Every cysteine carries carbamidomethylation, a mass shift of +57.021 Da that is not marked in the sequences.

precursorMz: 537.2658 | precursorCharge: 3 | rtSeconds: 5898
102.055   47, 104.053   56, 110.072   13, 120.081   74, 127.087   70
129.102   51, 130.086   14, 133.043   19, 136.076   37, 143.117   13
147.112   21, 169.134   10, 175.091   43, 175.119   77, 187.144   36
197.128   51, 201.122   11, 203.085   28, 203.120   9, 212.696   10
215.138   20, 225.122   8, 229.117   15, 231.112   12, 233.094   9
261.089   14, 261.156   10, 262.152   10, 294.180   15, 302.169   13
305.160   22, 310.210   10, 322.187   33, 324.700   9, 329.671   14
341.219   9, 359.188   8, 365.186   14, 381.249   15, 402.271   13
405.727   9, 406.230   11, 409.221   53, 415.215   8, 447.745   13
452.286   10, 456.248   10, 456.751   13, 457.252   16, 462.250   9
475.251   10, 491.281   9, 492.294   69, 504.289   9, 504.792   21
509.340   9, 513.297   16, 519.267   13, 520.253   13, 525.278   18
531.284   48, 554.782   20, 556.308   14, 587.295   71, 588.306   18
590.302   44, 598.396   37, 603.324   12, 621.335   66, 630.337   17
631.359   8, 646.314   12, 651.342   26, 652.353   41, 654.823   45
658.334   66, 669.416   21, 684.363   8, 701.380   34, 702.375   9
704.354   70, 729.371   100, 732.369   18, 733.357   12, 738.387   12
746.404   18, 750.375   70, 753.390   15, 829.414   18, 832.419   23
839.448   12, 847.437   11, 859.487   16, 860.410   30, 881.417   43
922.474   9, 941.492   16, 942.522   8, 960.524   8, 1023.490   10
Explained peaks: 102.055 -> imm E, 104.053 -> imm M, 120.081 -> imm F, 175.119 -> y1, 302.169 -> y5-H2O^2+, 305.160 -> y2-NH3, 322.187 -> y2, 329.671 -> b6^2+, 359.188 -> b3, 365.186 -> b7^2+, 492.294 -> y4, 587.295 -> b5, 603.324 -> y5-H2O, 621.335 -> y5, 630.337 -> a6, 658.334 -> b6, 701.380 -> a7, 729.371 -> b7, 732.369 -> y6-H2O, 733.357 -> y6-NH3, 750.375 -> y6, 832.419 -> a8, 860.410 -> b8, 881.417 -> y7, 1023.490 -> y9
Sequences that fit:
* RAMVEAAMEEGIFR, probability 0.99
Modified residues: none | Formula: C68H112N20O21S2 | Error: +0.2 ppm | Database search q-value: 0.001 | Source protein: Voltage-dependent L-type calcium channel subunit alpha-1S (Cacna1s, Q02789) | Protein positions: 1586-1599 | Order taken from the database: R1-M3, V4-E5, G11-I12

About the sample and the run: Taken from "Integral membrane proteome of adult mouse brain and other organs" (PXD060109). Biological source: Mus musculus. Conditions of this sample: genotype: wild type; material: skeletal muscle; extract: integral membrane fraction (carbonate-extracted); time: adult. Digestion protease: trypsin.